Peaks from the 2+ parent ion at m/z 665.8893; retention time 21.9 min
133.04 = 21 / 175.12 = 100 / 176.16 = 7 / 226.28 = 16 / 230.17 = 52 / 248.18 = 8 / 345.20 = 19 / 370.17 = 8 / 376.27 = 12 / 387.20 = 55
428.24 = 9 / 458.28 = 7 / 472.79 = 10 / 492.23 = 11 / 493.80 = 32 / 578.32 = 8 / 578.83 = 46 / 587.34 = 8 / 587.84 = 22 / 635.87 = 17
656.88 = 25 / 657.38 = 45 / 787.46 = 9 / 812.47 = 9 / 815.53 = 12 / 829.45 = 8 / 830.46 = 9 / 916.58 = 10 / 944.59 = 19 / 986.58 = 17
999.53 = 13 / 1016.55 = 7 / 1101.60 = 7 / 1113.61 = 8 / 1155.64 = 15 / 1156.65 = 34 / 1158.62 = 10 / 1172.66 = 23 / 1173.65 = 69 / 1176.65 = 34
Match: (+229.16)-DLK(+229.16)EPDR
Estimated confidence: 0.75
Explained peaks: {"y1": 175.12, "y3": 387.20, "tag ion": 230.17, "b6²⁺": 578.83, "precursor-NH3²⁺": 657.38, "b6": 1156.65, "y6²⁺": 493.80, "precursor-H2O²⁺": 656.88, "b4": 944.59, "b1": 345.20, "y6": 986.58, "b3": 815.53, "a4": 916.58, "b4²⁺": 472.79, "y3-NH3": 370.17, "b2": 458.28}

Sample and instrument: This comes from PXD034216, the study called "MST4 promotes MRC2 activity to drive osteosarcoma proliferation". Taxonomy: Homo sapiens. Sample details: strain: SaOS-2; material: osteosarcoma cells; tmt mix: MST4 overexpression and empty vector control, three replicates each. Protease: trypsin. MS2 spectra: HCD, acquired on Orbitrap Fusion.